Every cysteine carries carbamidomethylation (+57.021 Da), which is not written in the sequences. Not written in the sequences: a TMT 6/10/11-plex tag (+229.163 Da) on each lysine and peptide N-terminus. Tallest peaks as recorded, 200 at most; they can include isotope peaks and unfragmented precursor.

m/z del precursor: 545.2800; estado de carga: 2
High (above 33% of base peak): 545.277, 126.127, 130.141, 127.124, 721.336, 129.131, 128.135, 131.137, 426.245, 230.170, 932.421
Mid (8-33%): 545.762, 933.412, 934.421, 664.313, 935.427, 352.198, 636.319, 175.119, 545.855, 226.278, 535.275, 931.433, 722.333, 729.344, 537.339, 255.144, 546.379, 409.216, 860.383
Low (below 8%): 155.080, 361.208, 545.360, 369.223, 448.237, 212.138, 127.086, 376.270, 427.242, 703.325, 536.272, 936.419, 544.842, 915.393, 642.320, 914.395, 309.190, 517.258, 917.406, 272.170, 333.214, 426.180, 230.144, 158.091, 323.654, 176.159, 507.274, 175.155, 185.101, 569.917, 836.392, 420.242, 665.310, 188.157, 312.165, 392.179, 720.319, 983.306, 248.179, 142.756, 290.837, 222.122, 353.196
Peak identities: y(1) at 175.119 | y(2) at 272.170 | y(3) at 369.223 | y(4) at 426.245 | y(6) at 642.320 | y(7) at 729.344 | b(1) at 361.208 | b(2) at 448.237 | b(3) at 535.275 | b(4) at 664.313 | b(5) at 721.336 | y(1)-17 at 158.091 | y(2)-17 at 255.144 | y(3)-17 at 352.198 | y(4)-17 at 409.216 | b(3)-18 at 517.258 | b(5)-18 at 703.325 | a(1) at 333.214 | a(2) at 420.242 | a(3) at 507.274 | a(4) at 636.319 | p^2 at 545.277 | int GP-28 at 127.086 | int GP at 155.080 | tag ion at 230.170 | reporter ion at 126.127 | reporter ion at 127.124 | reporter ion at 128.135 | reporter ion at 129.131 | reporter ion at 130.141 | reporter ion at 131.137 | b(5) M+1 at 722.333
Best candidate: MSSEGPPR
Probability correct: 99%
Next best: none in contention
Formula: C42[13C]4H77N12[15N]O15S
Monoisotopic mass: 1088.5487 Da
Mass error: -3.0 ppm
Intensity explained: 73%
Backbone bonds with an ion: 7 of 7
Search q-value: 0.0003
Protein: Ataxin-2 (ATXN2, Q99700)
Residues: 615-622

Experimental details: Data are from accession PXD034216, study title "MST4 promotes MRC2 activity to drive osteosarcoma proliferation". The sample comes from Homo sapiens. Protease for the digest: trypsin. Instrument: Orbitrap Fusion; fragmentation: HCD.